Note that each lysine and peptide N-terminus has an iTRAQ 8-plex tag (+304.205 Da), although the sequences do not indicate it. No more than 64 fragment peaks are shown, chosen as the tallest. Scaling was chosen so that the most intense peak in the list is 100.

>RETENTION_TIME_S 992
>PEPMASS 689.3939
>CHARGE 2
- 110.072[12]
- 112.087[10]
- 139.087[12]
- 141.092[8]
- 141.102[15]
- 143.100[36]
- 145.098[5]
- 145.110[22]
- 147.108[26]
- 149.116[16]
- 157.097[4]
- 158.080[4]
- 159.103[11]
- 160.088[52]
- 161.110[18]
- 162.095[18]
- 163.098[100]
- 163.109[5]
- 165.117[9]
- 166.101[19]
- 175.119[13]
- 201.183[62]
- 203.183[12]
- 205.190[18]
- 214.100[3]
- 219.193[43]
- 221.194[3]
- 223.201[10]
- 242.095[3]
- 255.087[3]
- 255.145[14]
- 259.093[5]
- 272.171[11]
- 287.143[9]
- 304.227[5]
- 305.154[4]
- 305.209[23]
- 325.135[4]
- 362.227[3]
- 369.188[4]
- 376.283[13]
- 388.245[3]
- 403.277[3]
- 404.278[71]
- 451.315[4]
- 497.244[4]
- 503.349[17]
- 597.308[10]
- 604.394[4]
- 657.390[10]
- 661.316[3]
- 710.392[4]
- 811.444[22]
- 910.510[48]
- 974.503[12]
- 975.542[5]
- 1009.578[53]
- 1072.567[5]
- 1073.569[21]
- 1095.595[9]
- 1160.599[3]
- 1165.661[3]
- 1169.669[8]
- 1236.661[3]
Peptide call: VVTIM[+15.9949]QNPR (confidence 99%)
Modified residues: oxidation on M5
Formula: C52[13C]7H104N17[15N]O17S
Monoisotopic mass: 1376.7753 Da
Precursor mass error: -1.5 ppm
Bond coverage: 6 of 8
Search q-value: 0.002
Measured neutral mass: 1376.773 Da
Order not shown by the fragments: M5-N7
Peak identities:
- 175.119: y1
- 272.171: y2
- 661.316: y5
- 974.503: y8
- 404.278: b1
- 503.349: b2
- 604.394: b3
- 255.145: y2-NH3
- 369.188: y3-NH3
- 497.244: y4-NH3
- 597.308: y5-CH4SO
- 710.392: y6-CH4SO
- 811.444: y7-CH4SO
- 910.510: y8-CH4SO
- 975.542: b6-NH3
- 376.283: a1
- 657.390: p-CH4SO++
- 112.087: imm. R-NH3

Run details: Species of origin: Acanthochromis polyacanthus. Sample details: material: whole brain; time: juvenile, 5 weeks old; extract: protein, tryptic peptides, SCX fractionated; mixed channels: control and elevated CO2 (short-term, long-term, inter-generational) for sensitive and tolerant parental phenotypes. The peptides come from proteins digested with trypsin. The data come from Q Exactive HF.